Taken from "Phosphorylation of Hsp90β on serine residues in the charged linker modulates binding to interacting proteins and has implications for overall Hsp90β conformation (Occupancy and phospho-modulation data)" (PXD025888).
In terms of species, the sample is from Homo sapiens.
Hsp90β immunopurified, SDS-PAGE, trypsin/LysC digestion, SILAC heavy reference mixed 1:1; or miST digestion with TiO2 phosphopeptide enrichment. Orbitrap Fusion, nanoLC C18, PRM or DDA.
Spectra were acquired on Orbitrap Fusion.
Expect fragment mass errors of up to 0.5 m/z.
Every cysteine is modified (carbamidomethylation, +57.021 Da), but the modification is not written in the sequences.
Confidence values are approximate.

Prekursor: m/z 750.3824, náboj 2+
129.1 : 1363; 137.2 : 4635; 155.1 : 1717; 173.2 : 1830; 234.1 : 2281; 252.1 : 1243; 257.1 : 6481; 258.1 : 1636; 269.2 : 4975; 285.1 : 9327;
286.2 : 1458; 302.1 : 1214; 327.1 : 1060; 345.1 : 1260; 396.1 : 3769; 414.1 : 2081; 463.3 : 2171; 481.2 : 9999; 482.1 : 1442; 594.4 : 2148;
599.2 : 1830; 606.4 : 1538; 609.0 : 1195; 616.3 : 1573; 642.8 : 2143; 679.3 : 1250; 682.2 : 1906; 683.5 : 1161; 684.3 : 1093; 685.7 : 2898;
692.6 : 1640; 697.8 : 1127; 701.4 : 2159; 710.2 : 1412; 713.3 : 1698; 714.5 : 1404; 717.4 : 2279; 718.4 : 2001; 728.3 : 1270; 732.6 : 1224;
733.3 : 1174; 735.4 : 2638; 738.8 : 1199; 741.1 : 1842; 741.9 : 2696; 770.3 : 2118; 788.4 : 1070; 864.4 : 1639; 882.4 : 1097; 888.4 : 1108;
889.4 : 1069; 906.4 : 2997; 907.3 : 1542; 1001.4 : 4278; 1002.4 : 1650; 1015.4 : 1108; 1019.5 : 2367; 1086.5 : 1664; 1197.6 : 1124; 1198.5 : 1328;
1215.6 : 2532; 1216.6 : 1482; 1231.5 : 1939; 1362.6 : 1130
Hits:
* HFEANNGK(+8)LPDNK(+8) 99%
Modified residues: a heavy SILAC label on K8 and a heavy SILAC label on K13; Formula: C52[13C]12H98N16[15N]4O21; Theoretical neutral mass: 1498.7499 Da; Mass error: +0.2 ppm; Intensity explained: 56%; Protein match: Leucine--tRNA ligase, cytoplasmic (LARS1, Q9P2J5); Observed mass: 1498.750 Da
Ions assigned:
| m/z | ion |
|---|---|
| 481.2 | y4 |
| 285.1 | b2 |
| 257.1 | a2 |
| 269.2 | y2 |
| 137.2 | y1-H2O |
| 1001.4 | b9-H2O |
| 396.1 | b3-H2O |
| 906.4 | b8 |
| 1215.6 | y11 |
| 1019.5 | b9 |
| 594.4 | y5 |
| 770.3 | b7 |
| 414.1 | b3 |
| 1231.5 | b11 |
| 599.2 | b5 |
| 155.1 | y1 |
| 713.3 | b6 |
| 1086.5 | y10 |
| 907.3 | b8 13C |
| 1216.6 | y11 13C |
| 482.1 | y4 13C |
| 252.1 | y2-NH3 |
| 1362.6 | y12 |
| 1197.6 | y11-H2O |
| 888.4 | b8-H2O |
| 1015.4 | y9 |